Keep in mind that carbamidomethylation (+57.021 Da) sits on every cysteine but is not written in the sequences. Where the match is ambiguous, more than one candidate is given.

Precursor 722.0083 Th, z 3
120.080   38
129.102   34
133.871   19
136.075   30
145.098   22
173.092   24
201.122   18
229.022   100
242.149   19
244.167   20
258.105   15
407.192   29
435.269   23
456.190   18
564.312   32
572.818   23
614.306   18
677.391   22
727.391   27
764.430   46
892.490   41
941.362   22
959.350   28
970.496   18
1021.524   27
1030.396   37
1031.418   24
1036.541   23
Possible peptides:
* DSCWHSSVALEQSIEFIR (probable, 90%)
Modifications: only the fixed ones | Molecular formula: C94H142N26O31S | Calculated mass: 2163.0055 Da | Error: -1.1 ppm | Bonds covered: 8 of 17 | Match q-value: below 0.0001 | Source protein: Metabotropic glutamate receptor 1 (GRM1, Q13255) | Order not shown by the fragments: D1-V8, F16-R18
Matched peaks: y6 (764.430); y7 (892.490); immonium F (120.080); b9 (1030.396); y4 (564.312); b8 (959.350); y8 (1021.524); y3 (435.269); y5 (677.391); b8-H2O (941.362)

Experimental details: Organism of origin: Homo sapiens. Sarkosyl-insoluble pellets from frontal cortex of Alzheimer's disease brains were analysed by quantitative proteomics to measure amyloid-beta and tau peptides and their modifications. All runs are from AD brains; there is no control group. The sample: material: frontal cortex; clinical group: Alzheimer's disease. Enzyme used for proteolysis: trypsin. MS instrument: Orbitrap Eclipse | fragmentation: HCD.